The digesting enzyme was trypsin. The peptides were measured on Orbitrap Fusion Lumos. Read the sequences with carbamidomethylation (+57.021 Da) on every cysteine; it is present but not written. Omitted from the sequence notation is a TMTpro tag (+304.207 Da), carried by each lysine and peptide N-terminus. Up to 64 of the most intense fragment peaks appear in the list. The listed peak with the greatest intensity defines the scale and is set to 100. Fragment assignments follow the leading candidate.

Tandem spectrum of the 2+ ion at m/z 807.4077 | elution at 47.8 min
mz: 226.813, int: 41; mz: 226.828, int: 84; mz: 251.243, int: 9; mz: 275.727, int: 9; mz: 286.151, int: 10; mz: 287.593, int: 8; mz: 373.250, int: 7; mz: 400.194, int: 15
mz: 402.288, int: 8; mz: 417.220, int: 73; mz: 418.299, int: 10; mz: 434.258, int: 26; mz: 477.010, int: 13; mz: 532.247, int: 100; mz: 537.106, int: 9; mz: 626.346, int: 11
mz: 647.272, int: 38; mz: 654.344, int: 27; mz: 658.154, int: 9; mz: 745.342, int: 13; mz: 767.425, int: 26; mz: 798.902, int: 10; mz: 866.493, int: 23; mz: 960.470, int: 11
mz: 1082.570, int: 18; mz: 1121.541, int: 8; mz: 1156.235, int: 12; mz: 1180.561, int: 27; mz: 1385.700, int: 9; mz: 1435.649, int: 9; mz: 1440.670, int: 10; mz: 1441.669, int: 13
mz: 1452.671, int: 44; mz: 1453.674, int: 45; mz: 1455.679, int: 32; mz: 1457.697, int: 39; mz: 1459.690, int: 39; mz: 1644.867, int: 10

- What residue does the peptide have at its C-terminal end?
  Arginine, written R.

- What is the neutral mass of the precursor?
  1612.801 Da, found by subtracting 1.00728 from the m/z and multiplying the difference by 2.

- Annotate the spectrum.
  417.220 y(3)+, 532.247 y(4)+, 647.272 y(5)+, 960.470 y(8)+, 1180.561 y(10)+, 434.258 b(1)+, 654.344 b(3)+, 767.425 b(4)+, 866.493 b(5)+, 1082.570 b(7)+, 286.151 y(2)-NH3+, 400.194 y(3)-NH3+, 626.346 a(3)+, 798.902 p-NH3++

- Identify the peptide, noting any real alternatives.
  {"EGYLVTN[Deamidated]DNQR": "99%"}